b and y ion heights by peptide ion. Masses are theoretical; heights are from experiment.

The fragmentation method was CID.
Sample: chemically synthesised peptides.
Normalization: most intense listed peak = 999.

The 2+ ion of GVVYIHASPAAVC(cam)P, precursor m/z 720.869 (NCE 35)
256.17 60 b3
414.22 90 b8(2+)
419.23 160 b4
511.76 140 y10(2+)
532.31 350 b5
533.79 100 b11(2+)
583.32 110 b12(2+)
593.29 220 y11(2+)
642.82 110 y12(2+)
663.34 30 b13(2+)
669.37 20 b6
692.36 539 y13(2+)
909.42 999 y9
1022.51 250 y10
1185.57 80 y11
1284.64 30 y12

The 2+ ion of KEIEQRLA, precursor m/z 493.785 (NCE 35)
203.14 10 y2
258.14 94 b2
359.24 83 y3
371.23 104 b3
392.72 166 b6(2+)
449.26 229 b7(2+)
487.30 437 y4
500.27 42 b4
616.34 416 y5
628.33 10 b5
729.43 999 y6
784.43 21 b6
858.47 916 y7

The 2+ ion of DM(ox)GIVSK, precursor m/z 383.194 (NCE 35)
147.11 60 y1
223.65 20 y4(2+)
234.14 270 y2
252.16 170 y5(2+)
263.07 260 b2
320.09 50 b3
325.68 140 y6(2+)
333.21 519 y3
433.18 160 b4
446.30 50 y4
503.32 999 y5
532.24 110 b5
619.28 50 b6

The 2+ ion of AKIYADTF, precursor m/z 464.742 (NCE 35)
166.09 559 y1
200.14 330 b2
267.13 470 y2
313.22 200 b3
382.16 549 y3
429.22 40 y7(2+)
453.20 549 y4
476.29 999 b4
547.32 719 b5
616.26 310 y5
662.35 450 b6
729.35 529 y6
763.40 939 b7
857.44 10 y7

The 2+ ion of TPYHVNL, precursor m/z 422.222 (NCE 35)
132.10 100 y1
199.11 110 b2
246.14 230 y2
299.65 20 b5(2+)
323.17 10 y5(2+)
345.21 70 y3
356.67 999 b6(2+)
362.17 40 b3
371.70 629 y6(2+)
482.27 40 y4
499.23 120 b4
598.30 370 b5
645.34 320 y5
712.34 410 b6
742.39 130 y6

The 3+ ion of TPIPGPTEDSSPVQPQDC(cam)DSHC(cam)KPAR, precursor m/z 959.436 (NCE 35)
312.19 20 b3
343.21 20 y3
428.22 30 y7(2+)
565.75 80 y9(2+)
623.26 20 y10(2+)
631.33 20 y5
735.81 90 y12(2+)
768.39 10 y6
793.41 10 b8
855.43 999 y7
897.90 80 y15(2+)
908.44 20 b9
941.42 90 y16(2+)
984.94 110 y17(2+)
1042.45 40 y18(2+)
1082.50 20 b11
1130.48 30 y9
1206.02 50 y21(2+)
1234.53 50 y22(2+)
1278.62 10 b13
1283.06 579 y23(2+)
1339.60 20 y24(2+)
1406.68 30 b14
1470.62 50 y12

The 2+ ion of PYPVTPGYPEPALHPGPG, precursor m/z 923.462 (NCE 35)
327.17 60 y4
358.18 20 b3
457.24 40 b4
464.23 10 y5
558.29 140 b5
644.82 230 y13(2+)
695.34 100 y14(2+)
712.37 20 b7
745.40 100 y8
760.38 30 b14(2+)
793.40 979 y16(2+)
837.42 60 b16(2+)
874.44 80 y9
875.43 190 b8
885.95 30 b17(2+)
971.49 440 y10
972.48 150 b9
1101.53 40 b10
1134.56 40 y11
1191.58 50 y12
1288.63 999 y13
1382.70 20 b13
1389.68 140 y14
1488.75 20 y15
1519.76 120 b14
1585.80 50 y16

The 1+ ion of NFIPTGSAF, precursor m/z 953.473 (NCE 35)
375.20 20 b3
579.28 999 y6
630.32 20 b6
692.36 110 y7
717.36 60 b7
788.39 140 b8

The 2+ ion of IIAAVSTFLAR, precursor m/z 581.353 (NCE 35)
227.18 230 b2
246.16 77 y2
298.21 154 b3
359.24 154 y3
369.25 154 b4
468.32 538 b5
506.31 538 y4
524.81 77 y10(2+)
555.35 230 b6
607.36 230 y5
694.39 845 y6
793.46 461 y7
864.49 230 y8
916.55 154 b9
935.53 999 y9
987.59 77 b10